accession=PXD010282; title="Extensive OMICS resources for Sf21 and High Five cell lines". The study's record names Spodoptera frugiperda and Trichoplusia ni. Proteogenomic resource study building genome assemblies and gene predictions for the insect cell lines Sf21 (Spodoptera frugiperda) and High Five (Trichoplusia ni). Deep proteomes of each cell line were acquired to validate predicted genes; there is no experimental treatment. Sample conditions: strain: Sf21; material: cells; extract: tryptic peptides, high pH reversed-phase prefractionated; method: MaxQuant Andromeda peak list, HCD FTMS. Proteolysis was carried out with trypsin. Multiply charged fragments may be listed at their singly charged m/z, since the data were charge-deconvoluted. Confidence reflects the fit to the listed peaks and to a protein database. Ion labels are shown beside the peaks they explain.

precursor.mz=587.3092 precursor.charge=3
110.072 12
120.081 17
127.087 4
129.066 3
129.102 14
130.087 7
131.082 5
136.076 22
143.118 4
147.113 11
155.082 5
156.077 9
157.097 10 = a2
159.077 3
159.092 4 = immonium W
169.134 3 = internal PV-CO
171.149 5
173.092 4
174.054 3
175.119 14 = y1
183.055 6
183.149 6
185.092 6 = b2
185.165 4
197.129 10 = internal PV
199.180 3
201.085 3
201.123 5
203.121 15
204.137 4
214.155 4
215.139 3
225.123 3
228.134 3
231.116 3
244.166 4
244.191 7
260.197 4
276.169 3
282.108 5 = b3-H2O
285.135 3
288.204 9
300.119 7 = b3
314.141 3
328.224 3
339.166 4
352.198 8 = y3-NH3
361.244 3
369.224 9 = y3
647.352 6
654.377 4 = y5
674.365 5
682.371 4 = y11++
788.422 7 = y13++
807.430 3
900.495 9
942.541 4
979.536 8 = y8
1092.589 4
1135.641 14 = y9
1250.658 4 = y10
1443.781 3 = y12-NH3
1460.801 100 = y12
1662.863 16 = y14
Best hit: PSDPIDRPVEWVPPR (prob. 0.99)
Modifications: none
Calculated monoisotopic mass: 1758.9053 Da
Error: +0.3 ppm
Matched intensity: 47%
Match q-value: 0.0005
Order not fixed by the main ion series: P8-E10, W11-V12